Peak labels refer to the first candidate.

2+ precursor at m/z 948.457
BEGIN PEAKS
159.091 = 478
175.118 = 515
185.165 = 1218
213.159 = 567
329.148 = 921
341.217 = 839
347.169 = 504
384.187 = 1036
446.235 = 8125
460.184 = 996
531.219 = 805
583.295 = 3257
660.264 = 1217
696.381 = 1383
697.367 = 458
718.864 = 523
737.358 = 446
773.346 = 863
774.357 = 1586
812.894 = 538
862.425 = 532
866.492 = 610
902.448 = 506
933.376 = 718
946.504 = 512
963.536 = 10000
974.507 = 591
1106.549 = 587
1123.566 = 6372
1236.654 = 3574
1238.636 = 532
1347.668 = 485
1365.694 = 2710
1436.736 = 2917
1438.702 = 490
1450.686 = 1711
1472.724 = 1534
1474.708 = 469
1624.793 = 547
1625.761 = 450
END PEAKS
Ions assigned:
ion	m/z
y1	175.118
b4	329.148
y4	446.235
b5	460.184
b6	531.219
y5	583.295
b7	660.264
y6	696.381
y13++	718.864
b8	773.346
b15++	774.357
y15++	812.894
y16++	862.425
y8	866.492
b9	933.376
y9-NH3	946.504
y9	963.536
y10-NH3	1106.549
y10	1123.566
y11	1236.654
y12-H2O	1347.668
y12	1365.694
y13	1436.736
b14	1450.686
y15	1624.793
Likeliest peptide: GDVGMAELC[Carbamidomethyl]PGLLHPSSR (99%)
PTMs: carbamidomethylation on C9 | Calculated monoisotopic mass: 1894.9030 Da | Matched intensity: 84% | Cleavages seen: 14 of 17 | Species: Homo sapiens | Stretches of unproven order: G1-D2, G11-L12

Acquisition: The biological source of the sample is Homo sapiens. Fragmented by HCD.